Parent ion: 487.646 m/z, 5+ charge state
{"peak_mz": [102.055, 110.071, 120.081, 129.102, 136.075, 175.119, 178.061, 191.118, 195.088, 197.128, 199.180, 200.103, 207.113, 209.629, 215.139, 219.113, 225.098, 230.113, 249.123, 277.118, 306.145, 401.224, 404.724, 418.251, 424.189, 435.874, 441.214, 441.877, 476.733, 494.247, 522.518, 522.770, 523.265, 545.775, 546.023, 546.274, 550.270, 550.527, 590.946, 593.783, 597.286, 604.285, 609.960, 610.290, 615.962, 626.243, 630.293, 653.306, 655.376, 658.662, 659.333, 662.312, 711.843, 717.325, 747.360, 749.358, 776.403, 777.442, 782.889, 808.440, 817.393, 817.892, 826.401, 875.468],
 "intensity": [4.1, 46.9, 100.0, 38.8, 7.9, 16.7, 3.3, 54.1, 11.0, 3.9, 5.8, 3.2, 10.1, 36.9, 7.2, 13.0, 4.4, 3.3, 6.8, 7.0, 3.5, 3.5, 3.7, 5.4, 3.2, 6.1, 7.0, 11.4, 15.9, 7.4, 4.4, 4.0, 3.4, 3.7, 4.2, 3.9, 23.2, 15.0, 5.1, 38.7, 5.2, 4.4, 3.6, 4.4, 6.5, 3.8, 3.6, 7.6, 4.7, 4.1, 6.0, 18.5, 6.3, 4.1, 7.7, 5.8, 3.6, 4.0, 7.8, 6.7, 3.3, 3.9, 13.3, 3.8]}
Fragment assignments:
ion	m/z
y1	175.12
y3	418.25
y3^2	209.63
y7^2	441.21
y8^2	476.73
y9^2	550.27
y10^2	593.78
y11^2	662.31
y11^3	441.88
y12^2	711.84
y13^2	747.36
y14^2	782.89
y15^2	826.40
y17^3	615.96
y18^3	658.66
b2	219.11
y3-NH3	401.22
y5-NH3	630.29
y6-NH3	717.33
y11-H2O^2	653.31
y15-H2O^2	817.39
y15-NH3^2	817.89
b13-H2O^2	659.33
a2	191.12
internal GH	195.09
internal HS	225.10
internal SAA	230.11
internal FE-CO	249.12
internal FE	277.12
internal SFA	306.15
Imm-E	102.06
Imm-H	110.07
Imm-F	120.08
Sequence: AFELKGHSAAVHSFAFSNDSRR (0.99)
Chemical formula: C107H160N34O32 | Theoretical neutral mass: 2433.1938 Da | Bond coverage: 14 of 21 | Protein: Transducin beta-like protein 2 (TBL2, Q9Y4P3) | Observed mass: 2433.194 Da | Stretches of unproven order: A1-F2, E3-L4, G6-H7, F16-D19, S20-R21

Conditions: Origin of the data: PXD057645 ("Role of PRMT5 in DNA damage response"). The sample was sourced from Homo sapiens. Digestion protease: trypsin. Spectra from Orbitrap Exploris 240, fragmentation method HCD.